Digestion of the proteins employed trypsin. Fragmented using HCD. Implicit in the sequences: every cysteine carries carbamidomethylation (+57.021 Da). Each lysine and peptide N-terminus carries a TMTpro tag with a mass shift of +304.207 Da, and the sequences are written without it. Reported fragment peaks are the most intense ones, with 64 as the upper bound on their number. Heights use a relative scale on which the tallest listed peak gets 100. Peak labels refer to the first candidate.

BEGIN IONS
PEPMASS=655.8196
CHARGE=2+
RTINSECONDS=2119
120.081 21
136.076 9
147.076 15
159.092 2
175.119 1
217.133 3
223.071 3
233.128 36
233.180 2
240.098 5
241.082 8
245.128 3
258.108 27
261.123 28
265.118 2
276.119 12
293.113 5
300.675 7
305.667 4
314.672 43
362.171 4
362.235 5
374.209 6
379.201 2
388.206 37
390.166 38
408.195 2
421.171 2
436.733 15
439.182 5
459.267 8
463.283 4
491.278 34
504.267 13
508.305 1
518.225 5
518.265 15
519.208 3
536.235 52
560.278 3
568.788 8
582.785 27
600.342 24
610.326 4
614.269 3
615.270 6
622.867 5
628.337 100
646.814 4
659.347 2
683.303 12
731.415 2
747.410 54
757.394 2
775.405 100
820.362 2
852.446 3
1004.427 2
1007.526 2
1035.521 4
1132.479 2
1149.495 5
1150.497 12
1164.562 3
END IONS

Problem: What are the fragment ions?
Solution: b4 775.41, b3 628.34, a4 747.41, y4 536.24, int. PYE 390.17, b4++ 388.21, int. PY-CO 233.13, b2 491.28, int. PY 261.12, b7++ 582.79, y2-H2O 258.11, a3 600.34, imm F 120.08, b6++ 518.27, b5++ 436.73, y1 147.08, y5 683.30, y2 276.12, imm Y 136.08, y3 439.18, int. YE 293.11, y4-H2O 518.23, b1 362.24, a2 463.28, parent-H2O++ 646.81, b6 1035.52, b3-H2O 610.33, b7 1164.56, y4-NH3 519.21, int. FP-CO 217.13, int. FP 245.13, a6 1007.53, b4-H2O 757.39, int. FPY 408.20, b4-H2O++ 379.20, y6 820.36, y3-H2O 421.17, int. YE-CO 265.12

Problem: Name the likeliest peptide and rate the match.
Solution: GEHFPYEQ
Certainty: 0.99

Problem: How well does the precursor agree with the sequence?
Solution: The expected m/z is 655.8205, making the error -1.3 ppm.

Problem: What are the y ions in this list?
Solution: y1, y2, y3, y4, y5 and y6.

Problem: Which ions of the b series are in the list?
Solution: b1, b2, b3, b4, b5, b6 and b7.